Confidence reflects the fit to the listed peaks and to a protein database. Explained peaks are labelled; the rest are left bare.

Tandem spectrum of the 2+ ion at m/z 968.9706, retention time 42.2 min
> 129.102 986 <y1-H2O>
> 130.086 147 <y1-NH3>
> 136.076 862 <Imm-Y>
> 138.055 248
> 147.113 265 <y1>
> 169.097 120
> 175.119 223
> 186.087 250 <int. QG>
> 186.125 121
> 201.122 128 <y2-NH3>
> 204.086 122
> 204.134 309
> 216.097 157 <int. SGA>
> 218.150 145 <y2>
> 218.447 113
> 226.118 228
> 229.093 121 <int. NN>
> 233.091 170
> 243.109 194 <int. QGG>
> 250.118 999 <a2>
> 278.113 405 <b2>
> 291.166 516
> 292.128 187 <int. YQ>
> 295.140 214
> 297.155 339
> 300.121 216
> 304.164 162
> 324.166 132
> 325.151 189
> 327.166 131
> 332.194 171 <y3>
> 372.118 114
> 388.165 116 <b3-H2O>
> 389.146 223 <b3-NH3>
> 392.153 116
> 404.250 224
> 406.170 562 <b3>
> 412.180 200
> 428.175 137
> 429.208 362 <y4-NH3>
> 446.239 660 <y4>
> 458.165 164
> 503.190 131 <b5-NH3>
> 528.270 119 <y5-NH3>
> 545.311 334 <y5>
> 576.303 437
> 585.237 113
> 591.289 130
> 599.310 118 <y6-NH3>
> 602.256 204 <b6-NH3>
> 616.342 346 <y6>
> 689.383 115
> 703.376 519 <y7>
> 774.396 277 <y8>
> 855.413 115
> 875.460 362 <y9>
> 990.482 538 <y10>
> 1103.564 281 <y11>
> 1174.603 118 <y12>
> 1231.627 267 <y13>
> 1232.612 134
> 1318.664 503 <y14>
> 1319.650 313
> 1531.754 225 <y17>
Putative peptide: NYQGGVSGAIDTASAVNNAK (confident, 99%)
Modified residues: none; Chemical formula: C80H129N25O31; Monoisotopic mass: 1935.9286 Da; Error: -1.0 ppm; Explained intensity: 66%; Backbone bonds with an ion: 16 of 19; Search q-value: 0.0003; Neutral mass: 1935.927 Da; Residues the ladder does not order: N1-Y2, G4-V6

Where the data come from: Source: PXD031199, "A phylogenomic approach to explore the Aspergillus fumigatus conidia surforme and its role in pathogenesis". Sample details: material: conidial surface peptides (trypsin shaving); medium: potato dextrose agar. Cleaved with trypsin. Instrument for these spectra: Q Exactive HF.